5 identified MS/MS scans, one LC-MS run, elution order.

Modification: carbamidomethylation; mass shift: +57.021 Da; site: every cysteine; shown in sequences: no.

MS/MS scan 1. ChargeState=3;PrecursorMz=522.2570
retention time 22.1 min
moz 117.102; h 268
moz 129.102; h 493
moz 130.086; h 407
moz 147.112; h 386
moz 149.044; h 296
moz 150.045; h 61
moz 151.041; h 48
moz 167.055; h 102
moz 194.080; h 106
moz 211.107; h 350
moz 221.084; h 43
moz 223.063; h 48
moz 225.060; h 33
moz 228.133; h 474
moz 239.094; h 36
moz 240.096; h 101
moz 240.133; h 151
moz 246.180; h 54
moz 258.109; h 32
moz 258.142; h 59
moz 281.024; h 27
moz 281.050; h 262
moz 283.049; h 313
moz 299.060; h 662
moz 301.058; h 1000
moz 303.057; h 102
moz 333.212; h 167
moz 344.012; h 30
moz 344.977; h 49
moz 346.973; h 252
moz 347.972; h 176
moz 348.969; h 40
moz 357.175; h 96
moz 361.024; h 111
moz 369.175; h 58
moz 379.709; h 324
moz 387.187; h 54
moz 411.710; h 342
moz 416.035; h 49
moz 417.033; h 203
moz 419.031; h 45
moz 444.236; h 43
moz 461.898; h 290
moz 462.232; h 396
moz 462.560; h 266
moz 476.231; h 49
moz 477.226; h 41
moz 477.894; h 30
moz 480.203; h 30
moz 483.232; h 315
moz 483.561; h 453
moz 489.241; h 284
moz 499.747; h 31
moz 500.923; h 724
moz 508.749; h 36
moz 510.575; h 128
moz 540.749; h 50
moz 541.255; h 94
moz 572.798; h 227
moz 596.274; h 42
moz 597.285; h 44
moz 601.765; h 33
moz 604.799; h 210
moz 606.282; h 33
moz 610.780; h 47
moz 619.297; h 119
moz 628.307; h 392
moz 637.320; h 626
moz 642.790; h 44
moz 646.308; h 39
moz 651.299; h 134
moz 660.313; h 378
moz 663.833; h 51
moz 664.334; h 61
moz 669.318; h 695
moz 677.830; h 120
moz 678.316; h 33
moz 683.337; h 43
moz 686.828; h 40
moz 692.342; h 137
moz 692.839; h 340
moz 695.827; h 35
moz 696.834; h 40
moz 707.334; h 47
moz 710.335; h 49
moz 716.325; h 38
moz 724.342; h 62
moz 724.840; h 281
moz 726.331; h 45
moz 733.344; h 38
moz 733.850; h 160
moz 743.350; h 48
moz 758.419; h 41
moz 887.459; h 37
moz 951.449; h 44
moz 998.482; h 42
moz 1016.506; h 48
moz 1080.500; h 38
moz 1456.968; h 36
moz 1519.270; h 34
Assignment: VQEKEEGRM(+15.99)ESVK
Match confidence: very high, 99%
Interpreted peaks:
m/z 147.112: y_1
m/z 246.180: y_2
m/z 333.212: y_3
m/z 411.710: y_7(2+)
m/z 951.449: y_8
m/z 476.231: y_8(2+)
m/z 1080.500: y_9
m/z 540.749: y_9(2+)
m/z 604.799: y_10(2+)
m/z 669.318: y_11(2+)
m/z 733.344: y_12(2+)
m/z 228.133: b_2
m/z 357.175: b_3
m/z 743.350: b_6
m/z 129.102: y_1-H2O
m/z 130.086: y_1-NH3
m/z 379.709: y_7-CH4SO(2+)
m/z 887.459: y_8-CH4SO
m/z 508.749: y_9-CH4SO(2+)
m/z 572.798: y_10-CH4SO(2+)
m/z 637.320: y_11-CH4SO(2+)
m/z 660.313: y_11-H2O(2+)
m/z 724.342: y_12-H2O(2+)
m/z 724.840: y_12-NH3(2+)
m/z 211.107: b_2-NH3
m/z 597.285: b_5-NH3
m/z 726.331: b_6-NH3
m/z 651.299: b_11-H2O(2+)
m/z 500.923: parent-CH4SO(3+)
m/z 369.175: internal EKE-H2O
m/z 387.187: internal EKE

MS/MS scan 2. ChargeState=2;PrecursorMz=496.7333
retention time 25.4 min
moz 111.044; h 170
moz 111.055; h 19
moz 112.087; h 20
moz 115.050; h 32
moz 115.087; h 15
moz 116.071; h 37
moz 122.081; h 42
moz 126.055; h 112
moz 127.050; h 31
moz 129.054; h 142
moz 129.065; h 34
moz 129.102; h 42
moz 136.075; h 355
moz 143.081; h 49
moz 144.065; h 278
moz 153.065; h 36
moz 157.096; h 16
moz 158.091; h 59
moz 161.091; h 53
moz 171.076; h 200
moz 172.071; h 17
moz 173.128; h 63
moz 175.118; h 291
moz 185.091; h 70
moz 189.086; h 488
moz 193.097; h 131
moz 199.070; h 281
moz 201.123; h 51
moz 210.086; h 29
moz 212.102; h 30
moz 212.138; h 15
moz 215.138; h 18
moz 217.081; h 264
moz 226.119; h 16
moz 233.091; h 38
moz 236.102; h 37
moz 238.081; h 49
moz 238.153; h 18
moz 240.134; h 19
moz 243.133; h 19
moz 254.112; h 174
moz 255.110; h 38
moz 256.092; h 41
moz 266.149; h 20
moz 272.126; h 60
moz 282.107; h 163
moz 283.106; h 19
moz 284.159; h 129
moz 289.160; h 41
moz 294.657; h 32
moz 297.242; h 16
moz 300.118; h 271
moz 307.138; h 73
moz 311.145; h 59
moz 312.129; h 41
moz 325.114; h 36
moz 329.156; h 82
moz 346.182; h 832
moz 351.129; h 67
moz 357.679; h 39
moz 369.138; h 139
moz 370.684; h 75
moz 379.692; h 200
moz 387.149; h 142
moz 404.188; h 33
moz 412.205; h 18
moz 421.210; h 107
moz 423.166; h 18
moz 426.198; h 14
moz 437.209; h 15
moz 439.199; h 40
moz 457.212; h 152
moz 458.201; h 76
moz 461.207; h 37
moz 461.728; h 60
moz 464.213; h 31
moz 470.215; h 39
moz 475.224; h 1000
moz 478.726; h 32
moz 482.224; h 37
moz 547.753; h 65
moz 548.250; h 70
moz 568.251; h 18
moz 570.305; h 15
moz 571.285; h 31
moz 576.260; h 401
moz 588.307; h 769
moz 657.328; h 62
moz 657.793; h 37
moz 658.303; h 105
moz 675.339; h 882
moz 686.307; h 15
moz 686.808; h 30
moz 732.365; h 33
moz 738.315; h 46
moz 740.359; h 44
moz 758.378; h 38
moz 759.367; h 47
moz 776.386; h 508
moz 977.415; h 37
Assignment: N(+0.98)TTSLEGNR
Match confidence: very high, 99%
Interpreted peaks:
m/z 175.118: y_1
m/z 289.160: y_2
m/z 346.182: y_3
m/z 475.224: y_4
m/z 588.307: y_5
m/z 294.657: y_5(2+)
m/z 675.339: y_6
m/z 776.386: y_7
m/z 217.081: b_2
m/z 158.091: y_1-NH3
m/z 329.156: y_3-NH3
m/z 457.212: y_4-H2O
m/z 458.201: y_4-NH3
m/z 571.285: y_5-NH3
m/z 657.328: y_6-H2O
m/z 758.378: y_7-H2O
m/z 759.367: y_7-NH3
m/z 379.692: y_7-H2O(2+)
m/z 199.070: b_2-H2O
m/z 300.118: b_3-H2O
m/z 387.149: b_4-H2O
m/z 189.086: a_2
m/z 172.071: internal GN
m/z 173.128: internal SL-CO
m/z 201.123: internal SL
m/z 215.138: internal LE-CO
m/z 243.133: internal LE
m/z 112.087: immonium R-NH3

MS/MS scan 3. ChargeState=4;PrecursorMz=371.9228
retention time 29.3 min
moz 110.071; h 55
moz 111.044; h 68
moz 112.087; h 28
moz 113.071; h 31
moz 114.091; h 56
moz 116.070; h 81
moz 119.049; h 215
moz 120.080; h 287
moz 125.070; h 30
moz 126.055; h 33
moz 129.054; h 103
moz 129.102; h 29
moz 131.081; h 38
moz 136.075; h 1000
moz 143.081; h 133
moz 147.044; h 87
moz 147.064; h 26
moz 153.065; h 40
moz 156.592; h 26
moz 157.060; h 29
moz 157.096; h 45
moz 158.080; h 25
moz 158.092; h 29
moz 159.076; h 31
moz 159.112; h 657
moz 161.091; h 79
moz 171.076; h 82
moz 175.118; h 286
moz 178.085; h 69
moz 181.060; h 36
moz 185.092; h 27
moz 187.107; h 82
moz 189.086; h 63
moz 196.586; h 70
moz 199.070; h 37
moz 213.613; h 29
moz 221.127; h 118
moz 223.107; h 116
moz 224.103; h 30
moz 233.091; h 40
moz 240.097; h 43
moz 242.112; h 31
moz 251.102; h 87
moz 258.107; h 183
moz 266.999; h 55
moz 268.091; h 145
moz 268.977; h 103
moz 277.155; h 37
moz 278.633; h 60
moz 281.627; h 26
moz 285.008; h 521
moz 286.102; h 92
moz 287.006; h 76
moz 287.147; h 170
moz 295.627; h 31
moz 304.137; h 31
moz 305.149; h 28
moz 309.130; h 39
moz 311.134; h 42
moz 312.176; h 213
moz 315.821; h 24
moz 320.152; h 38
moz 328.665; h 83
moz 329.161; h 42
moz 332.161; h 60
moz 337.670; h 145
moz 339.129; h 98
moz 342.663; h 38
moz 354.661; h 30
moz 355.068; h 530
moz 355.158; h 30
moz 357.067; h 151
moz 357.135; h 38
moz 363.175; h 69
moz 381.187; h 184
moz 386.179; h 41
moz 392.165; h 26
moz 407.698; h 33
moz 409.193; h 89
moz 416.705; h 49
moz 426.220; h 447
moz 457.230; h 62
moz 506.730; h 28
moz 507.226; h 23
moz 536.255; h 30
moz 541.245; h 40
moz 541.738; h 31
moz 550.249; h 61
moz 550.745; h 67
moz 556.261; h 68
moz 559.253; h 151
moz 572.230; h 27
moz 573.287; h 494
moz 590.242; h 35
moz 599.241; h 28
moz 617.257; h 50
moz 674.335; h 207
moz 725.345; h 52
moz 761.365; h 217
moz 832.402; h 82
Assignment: YSVDTSASTFNHR
Match confidence: very high, 99%
Interpreted peaks:
m/z 175.118: y_1
m/z 312.176: y_2
m/z 156.592: y_2(2+)
m/z 426.220: y_3
m/z 213.613: y_3(2+)
m/z 573.287: y_4
m/z 287.147: y_4(2+)
m/z 674.335: y_5
m/z 337.670: y_5(2+)
m/z 761.365: y_6
m/z 381.187: y_6(2+)
m/z 832.402: y_7
m/z 416.705: y_7(2+)
m/z 251.102: b_2
m/z 158.092: y_1-NH3
m/z 409.193: y_3-NH3
m/z 556.261: y_4-NH3
m/z 278.633: y_4-NH3(2+)
m/z 328.665: y_5-H2O(2+)
m/z 329.161: y_5-NH3(2+)
m/z 407.698: y_7-H2O(2+)
m/z 559.253: y_10-H2O(2+)
m/z 233.091: b_2-H2O
m/z 332.161: b_3-H2O
m/z 223.107: a_2
m/z 131.081: internal SA-CO
m/z 159.076: internal SA
m/z 159.112: internal SV-CO
m/z 161.091: internal TS-CO
m/z 171.076: internal TS-H2O
m/z 187.107: internal SV
m/z 189.086: internal TS
m/z 110.071: immonium H
m/z 112.087: immonium R-NH3
m/z 120.080: immonium F
m/z 136.075: immonium Y

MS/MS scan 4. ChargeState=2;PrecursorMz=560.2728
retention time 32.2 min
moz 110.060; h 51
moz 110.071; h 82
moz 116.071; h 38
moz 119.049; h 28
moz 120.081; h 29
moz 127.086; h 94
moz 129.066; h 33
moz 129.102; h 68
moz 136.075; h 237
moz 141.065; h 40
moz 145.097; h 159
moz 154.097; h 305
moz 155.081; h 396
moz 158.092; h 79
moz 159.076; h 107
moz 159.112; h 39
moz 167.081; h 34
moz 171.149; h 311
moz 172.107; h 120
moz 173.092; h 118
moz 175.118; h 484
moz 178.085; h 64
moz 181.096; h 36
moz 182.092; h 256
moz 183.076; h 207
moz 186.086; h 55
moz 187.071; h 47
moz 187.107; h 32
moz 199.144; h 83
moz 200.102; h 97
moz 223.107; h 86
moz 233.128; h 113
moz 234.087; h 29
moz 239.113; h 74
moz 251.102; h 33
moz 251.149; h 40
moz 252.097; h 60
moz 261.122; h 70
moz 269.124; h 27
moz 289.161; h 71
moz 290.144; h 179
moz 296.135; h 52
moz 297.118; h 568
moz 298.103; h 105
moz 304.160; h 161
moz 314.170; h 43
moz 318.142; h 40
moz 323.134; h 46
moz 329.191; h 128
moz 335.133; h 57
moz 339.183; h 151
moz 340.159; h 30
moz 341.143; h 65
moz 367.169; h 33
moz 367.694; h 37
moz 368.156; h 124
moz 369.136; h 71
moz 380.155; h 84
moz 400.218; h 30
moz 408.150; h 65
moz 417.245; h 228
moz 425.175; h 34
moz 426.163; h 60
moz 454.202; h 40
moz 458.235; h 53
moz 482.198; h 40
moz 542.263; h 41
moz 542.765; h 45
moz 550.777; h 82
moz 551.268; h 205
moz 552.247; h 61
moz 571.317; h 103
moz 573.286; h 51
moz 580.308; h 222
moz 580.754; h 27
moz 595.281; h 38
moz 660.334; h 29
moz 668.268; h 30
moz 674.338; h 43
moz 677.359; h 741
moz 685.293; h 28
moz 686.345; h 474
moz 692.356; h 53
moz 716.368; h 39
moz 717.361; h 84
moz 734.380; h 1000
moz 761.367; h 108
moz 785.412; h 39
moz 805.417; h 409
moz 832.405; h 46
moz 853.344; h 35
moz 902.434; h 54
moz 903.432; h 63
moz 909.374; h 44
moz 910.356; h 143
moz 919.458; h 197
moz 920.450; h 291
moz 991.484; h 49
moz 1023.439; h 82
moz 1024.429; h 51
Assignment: QAN(+0.98)AGPYLER
Match confidence: very high, 99%
Interpreted peaks:
m/z 175.118: y_1
m/z 304.160: y_2
m/z 417.245: y_3
m/z 580.308: y_4
m/z 677.359: y_5
m/z 339.183: y_5(2+)
m/z 734.380: y_6
m/z 367.694: y_6(2+)
m/z 805.417: y_7
m/z 920.450: y_8
m/z 991.484: y_9
m/z 200.102: b_2
m/z 158.092: y_1-NH3
m/z 400.218: y_3-NH3
m/z 660.334: y_5-NH3
m/z 716.368: y_6-H2O
m/z 717.361: y_6-NH3
m/z 902.434: y_8-H2O
m/z 182.092: b_2-H2O
m/z 183.076: b_2-NH3
m/z 297.118: b_3-H2O
m/z 298.103: b_3-NH3
m/z 368.156: b_4-H2O
m/z 369.136: b_4-NH3
m/z 425.175: b_5-H2O
m/z 426.163: b_5-NH3
m/z 685.293: b_7-H2O
m/z 172.107: a_2
m/z 551.268: parent-H2O(2+)
m/z 127.086: internal GP-CO
m/z 129.066: internal AG
m/z 155.081: internal GP
m/z 159.076: internal AN(+0.98)-CO
m/z 187.071: internal AN(+0.98)
m/z 233.128: internal PY-CO
m/z 261.122: internal PY
m/z 318.142: internal GPY
m/z 341.143: internal N(+0.98)AGP
m/z 136.075: immonium Y

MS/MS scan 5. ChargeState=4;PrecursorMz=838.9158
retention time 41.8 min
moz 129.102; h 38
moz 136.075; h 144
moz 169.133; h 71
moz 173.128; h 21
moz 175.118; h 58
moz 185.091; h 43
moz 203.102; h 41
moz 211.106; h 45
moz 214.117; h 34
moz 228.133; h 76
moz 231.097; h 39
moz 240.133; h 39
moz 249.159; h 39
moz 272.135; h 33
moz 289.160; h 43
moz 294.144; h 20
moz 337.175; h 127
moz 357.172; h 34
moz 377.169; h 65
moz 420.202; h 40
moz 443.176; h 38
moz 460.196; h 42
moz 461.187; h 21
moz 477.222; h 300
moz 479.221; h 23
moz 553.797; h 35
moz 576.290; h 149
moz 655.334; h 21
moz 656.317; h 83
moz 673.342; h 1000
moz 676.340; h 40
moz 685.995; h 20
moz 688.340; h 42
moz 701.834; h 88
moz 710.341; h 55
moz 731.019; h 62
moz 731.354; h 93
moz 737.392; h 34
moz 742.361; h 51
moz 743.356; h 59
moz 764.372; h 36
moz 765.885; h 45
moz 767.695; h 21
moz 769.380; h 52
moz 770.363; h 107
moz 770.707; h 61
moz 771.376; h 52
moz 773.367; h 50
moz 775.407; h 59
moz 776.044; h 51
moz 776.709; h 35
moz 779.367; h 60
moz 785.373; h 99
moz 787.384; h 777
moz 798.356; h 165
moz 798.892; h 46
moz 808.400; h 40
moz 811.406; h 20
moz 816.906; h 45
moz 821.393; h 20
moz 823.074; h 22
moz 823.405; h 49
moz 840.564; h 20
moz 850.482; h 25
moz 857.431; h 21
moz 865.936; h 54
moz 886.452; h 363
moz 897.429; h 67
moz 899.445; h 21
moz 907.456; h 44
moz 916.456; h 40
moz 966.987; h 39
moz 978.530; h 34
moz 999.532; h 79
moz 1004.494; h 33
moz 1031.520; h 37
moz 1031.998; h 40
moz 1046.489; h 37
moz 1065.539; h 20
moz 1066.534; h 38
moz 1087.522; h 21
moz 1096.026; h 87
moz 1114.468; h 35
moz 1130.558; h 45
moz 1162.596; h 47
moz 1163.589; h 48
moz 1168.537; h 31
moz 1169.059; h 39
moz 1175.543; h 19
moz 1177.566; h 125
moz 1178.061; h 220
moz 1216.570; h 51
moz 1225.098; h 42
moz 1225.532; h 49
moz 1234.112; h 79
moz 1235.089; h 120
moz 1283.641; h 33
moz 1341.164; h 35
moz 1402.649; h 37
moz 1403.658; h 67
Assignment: VQEKEEGRMESVKTVTTEEYLVNPVGMNR
Match confidence: very high, 99%
Interpreted peaks:
m/z 175.118: y_1
m/z 289.160: y_2
m/z 420.202: y_3
m/z 477.222: y_4
m/z 576.290: y_5
m/z 673.342: y_6
m/z 337.175: y_6(2+)
m/z 787.384: y_7
m/z 886.452: y_8
m/z 999.532: y_9
m/z 1162.596: y_10
m/z 228.133: b_2
m/z 357.172: b_3
m/z 743.356: b_6
m/z 1087.522: b_9
m/z 1216.570: b_10
m/z 1402.649: b_12
m/z 701.834: b_12(2+)
m/z 765.885: b_13(2+)
m/z 865.936: b_15(2+)
m/z 916.456: b_16(2+)
m/z 966.987: b_17(2+)
m/z 1031.520: b_18(2+)
m/z 1096.026: b_19(2+)
m/z 731.019: b_19(3+)
m/z 1177.566: b_20(2+)
m/z 785.373: b_20(3+)
m/z 1234.112: b_21(2+)
m/z 823.074: b_21(3+)
m/z 1283.641: b_22(2+)
m/z 272.135: y_2-NH3
m/z 460.196: y_4-NH3
m/z 656.317: y_6-NH3
m/z 770.363: y_7-NH3
m/z 1403.658: y_12-NH3
m/z 211.106: b_2-NH3
m/z 857.431: b_15-NH3(2+)
m/z 907.456: b_16-H2O(2+)
m/z 1168.537: b_20-H2O(2+)
m/z 1169.059: b_20-NH3(2+)
m/z 1225.098: b_21-H2O(2+)
m/z 185.091: internal TT-H2O
m/z 203.102: internal TT
m/z 214.117: internal VN
m/z 231.097: internal TE
m/z 461.187: internal TTEE
m/z 136.075: immonium Y
m/z 731.354: b_19(3+) 13C
m/z 823.405: b_21(3+) 13C
m/z 1178.061: b_20(2+) 13C

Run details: Source species: Homo sapiens. Peptides were produced with trypsin as the protease. The peptide ions were fragmented by HCD.